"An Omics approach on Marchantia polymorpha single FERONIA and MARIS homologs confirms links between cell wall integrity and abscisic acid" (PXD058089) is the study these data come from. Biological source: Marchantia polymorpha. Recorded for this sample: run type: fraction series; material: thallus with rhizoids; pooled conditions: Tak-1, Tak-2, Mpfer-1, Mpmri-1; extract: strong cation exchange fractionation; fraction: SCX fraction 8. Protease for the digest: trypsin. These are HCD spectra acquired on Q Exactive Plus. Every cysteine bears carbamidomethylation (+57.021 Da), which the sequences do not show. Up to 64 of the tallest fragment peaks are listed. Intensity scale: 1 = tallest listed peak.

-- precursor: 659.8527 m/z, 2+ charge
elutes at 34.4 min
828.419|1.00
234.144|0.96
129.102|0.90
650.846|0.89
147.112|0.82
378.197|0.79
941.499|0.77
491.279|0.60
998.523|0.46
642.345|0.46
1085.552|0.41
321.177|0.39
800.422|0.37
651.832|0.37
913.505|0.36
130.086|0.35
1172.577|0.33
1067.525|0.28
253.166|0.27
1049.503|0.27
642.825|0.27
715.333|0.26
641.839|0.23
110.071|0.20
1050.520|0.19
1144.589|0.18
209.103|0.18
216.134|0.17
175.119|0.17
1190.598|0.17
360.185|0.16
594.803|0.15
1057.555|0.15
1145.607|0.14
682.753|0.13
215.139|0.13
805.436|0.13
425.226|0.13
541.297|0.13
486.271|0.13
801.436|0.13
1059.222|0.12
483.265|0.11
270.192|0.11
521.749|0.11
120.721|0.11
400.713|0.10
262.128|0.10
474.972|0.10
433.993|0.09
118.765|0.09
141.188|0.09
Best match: LRDEGSGILGSSK, 0.99
Mods: none; Molecular formula: C54H95N17O21; Theoretical neutral mass: 1317.6888 Da; Share of listed intensity explained: 72%; Bond coverage: 8 of 12; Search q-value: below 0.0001; Measured neutral mass: 1317.691 Da
Peak labels: y1-H2O (129.10); y1-NH3 (130.09); y1 (147.11); y2-H2O (216.13); y2 (234.14); b2-NH3 (253.17); b2 (270.19); y3 (321.18); y4-H2O (360.19); y4 (378.20); y5 (491.28); y12-NH3++ (594.80); p-H2O++ (650.85); b7 (715.33); a8 (800.42); y9 (805.44); b8 (828.42); a9 (913.51); b9 (941.50); b10 (998.52); y11 (1049.50); a11 (1057.56); b11 (1085.55); a12 (1144.59); b12 (1172.58)